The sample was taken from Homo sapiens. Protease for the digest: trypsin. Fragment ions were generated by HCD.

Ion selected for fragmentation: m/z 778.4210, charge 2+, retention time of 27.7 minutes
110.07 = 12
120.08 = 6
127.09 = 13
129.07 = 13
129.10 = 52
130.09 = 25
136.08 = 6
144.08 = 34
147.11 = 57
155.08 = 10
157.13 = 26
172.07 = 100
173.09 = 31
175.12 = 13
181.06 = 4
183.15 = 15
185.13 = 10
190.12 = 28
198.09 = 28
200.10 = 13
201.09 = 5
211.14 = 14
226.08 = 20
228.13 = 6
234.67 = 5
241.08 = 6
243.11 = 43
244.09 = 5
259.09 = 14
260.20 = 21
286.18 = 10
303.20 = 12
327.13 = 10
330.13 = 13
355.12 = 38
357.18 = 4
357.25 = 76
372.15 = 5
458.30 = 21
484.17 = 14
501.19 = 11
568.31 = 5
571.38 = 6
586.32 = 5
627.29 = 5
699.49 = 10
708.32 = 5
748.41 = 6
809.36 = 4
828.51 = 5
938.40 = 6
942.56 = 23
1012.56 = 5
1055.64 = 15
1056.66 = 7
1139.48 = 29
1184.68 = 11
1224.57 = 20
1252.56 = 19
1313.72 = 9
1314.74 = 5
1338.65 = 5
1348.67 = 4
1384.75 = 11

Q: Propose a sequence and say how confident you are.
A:
#1 [+43.0058]-QAEELNEKLTPLK (very high)

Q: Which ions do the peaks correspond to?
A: 147.11 -> y1; 260.20 -> y2; 357.25 -> y3; 458.30 -> y4; 571.38 -> y5; 699.49 -> y6; 828.51 -> y7; 942.56 -> y8; 1055.64 -> y9; 1184.68 -> y10; 1313.72 -> y11; 1384.75 -> y12; 172.07 -> b1; 243.11 -> b2; 372.15 -> b3; 501.19 -> b4; 129.10 -> y1-H2O; 130.09 -> y1-NH3; 226.08 -> b2-NH3; 355.12 -> b3-NH3; 484.17 -> b4-NH3; 144.08 -> a1; 173.09 -> int. AE-CO; 183.15 -> int. PL-CO; 201.09 -> int. AE; 211.14 -> int. PL; 228.13 -> int. LN; 241.08 -> int. EE-H2O; 244.09 -> int. NE; 259.09 -> int. EE; 330.13 -> int. AEE; 357.18 -> int. ELN